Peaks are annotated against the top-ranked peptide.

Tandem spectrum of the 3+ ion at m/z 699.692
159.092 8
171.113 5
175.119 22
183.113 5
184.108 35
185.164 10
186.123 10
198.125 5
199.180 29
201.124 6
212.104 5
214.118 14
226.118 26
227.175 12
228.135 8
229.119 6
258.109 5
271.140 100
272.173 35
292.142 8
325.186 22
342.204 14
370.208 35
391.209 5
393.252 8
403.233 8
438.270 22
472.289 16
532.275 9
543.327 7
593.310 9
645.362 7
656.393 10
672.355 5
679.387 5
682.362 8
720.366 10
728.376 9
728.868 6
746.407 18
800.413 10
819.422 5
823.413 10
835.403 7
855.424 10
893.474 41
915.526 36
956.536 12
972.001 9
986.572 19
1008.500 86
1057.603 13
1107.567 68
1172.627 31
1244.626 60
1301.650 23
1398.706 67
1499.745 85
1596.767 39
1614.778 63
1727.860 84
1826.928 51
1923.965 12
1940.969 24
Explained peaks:
175.119	y1 +R
403.233	y3 +VE
532.275	y4 +E
645.362	y5 +I
746.407	y6 +T
893.474	y7 +F
1008.500	y8 +D
1107.567	y9 +V
1244.626	y10 +H
1301.650	y11 +G
1398.706	y12 +P
1499.745	y13 +T
1614.778	y14 +D
1727.860	y15 +I
1826.928	y16 +V
1940.969	y17 +N
271.140	b2 +[+57.0215]-VN
370.208	b3 +V
1596.767	y14-H2O
855.424	y15-H2O++
186.123	int(NV-CO)
201.124	int(ID-CO)
214.118	int(NV)
229.119	int(ID)
292.142	int(PGH)
342.204	int(IEV)
391.209	int(PGHV)
Peptide: [+57.0215]-VNVIDTPGHVDFTIEVER
Probability correct: 80%
Precursor neutral mass: 2096.054 Da

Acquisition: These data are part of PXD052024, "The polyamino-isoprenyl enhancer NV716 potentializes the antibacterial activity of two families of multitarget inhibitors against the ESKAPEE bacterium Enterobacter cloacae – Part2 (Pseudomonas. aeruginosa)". The sample comes from Pseudomonas aeruginosa BWHPSA046. Proteolysis: trypsin. Instrument used: Q Exactive Plus. Note that fragments of known charge are reported as if singly charged.